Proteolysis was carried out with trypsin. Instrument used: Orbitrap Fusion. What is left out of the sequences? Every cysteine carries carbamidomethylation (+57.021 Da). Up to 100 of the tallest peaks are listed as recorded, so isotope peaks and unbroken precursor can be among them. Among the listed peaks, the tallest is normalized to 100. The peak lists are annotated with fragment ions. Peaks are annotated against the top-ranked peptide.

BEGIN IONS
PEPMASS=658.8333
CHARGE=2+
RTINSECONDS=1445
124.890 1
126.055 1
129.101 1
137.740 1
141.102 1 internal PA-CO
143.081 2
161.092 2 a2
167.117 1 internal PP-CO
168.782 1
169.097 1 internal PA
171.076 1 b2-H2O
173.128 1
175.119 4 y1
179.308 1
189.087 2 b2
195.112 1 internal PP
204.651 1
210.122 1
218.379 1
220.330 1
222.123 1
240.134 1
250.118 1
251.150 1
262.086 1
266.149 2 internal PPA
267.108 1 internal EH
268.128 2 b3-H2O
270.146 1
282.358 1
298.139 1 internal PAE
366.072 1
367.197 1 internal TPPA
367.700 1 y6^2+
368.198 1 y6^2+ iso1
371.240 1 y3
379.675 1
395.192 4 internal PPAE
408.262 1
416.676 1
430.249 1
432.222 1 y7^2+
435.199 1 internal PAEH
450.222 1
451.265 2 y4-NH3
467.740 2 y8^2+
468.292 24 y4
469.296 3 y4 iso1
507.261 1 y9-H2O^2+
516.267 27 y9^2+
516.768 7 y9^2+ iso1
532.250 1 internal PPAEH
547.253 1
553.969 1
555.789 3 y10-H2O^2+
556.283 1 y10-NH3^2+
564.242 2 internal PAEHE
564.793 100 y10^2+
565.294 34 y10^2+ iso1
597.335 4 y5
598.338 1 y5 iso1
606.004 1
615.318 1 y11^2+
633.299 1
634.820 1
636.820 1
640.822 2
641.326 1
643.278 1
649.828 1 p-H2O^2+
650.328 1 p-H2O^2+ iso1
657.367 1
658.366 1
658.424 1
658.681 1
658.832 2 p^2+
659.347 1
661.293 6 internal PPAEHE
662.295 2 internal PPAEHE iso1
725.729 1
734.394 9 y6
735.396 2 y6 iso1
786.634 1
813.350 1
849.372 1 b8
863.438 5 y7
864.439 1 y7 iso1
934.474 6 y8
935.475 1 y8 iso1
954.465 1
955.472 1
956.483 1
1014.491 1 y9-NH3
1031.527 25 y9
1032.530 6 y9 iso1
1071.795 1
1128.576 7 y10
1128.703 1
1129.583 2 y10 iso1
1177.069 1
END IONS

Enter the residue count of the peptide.
Length: 12 residues.

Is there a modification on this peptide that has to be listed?
No, nothing to report.

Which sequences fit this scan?
STPPAEHEPPVR
Reliability: 99%
Alternative assignments: none close